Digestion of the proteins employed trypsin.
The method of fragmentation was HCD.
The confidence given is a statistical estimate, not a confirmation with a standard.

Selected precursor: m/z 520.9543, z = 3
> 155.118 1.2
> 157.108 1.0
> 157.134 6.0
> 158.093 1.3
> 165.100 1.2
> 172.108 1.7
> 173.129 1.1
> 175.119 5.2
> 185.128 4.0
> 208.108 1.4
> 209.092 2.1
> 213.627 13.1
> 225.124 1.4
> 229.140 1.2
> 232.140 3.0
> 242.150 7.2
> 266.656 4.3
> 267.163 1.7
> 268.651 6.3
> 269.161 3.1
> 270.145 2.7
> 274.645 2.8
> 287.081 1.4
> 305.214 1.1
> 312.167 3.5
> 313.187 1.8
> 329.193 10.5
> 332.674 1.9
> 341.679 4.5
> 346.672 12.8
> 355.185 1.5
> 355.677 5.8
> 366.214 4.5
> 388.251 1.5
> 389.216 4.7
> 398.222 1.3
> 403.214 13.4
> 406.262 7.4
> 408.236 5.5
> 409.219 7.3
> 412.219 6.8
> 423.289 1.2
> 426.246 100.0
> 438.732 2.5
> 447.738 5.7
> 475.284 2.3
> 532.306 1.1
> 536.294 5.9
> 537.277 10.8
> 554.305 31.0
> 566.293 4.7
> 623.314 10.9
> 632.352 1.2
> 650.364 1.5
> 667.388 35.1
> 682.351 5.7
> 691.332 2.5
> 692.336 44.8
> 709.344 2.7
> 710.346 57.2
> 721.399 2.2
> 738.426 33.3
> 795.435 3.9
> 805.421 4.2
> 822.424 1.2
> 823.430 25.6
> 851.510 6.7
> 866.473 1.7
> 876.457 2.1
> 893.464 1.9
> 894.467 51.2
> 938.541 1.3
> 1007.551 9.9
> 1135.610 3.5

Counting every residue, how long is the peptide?
12 residues in total.

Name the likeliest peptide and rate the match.
[+304.2071]-TC[+57.0215]GSLALQPPGR, probability 99%

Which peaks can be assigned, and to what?
y1 (175.119) | y2 (232.140) | y3 (329.193) | y3^2 (165.100) | y4 (426.246) | y4^2 (213.627) | y5 (554.305) | y6 (667.388) | y7 (738.426) | y8 (851.510) | y9 (938.541) | b1 (406.262) | b2 (566.293) | b3 (623.314) | b4 (710.346) | b5 (823.430) | b6 (894.467) | b7 (1007.551) | b8 (1135.610) | y1-H2O (157.108) | y1-NH3 (158.093) | y3-NH3 (312.167) | y4-H2O (408.236) | y4-NH3 (409.219) | y5-NH3 (537.277) | y6-NH3 (650.364) | y7-NH3 (721.399) | b4-H2O (692.336) | b5-H2O (805.421) | b6-H2O (876.457) | a4 (682.351) | a5 (795.435) | a6 (866.473) | int LA-CO (157.134) | int LA (185.128) | int LQ (242.150) | int ALQ (313.187) | tag ion (305.214)

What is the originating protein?
Importin-4 (Ipo4, Q8VI75), residues 783 to 794.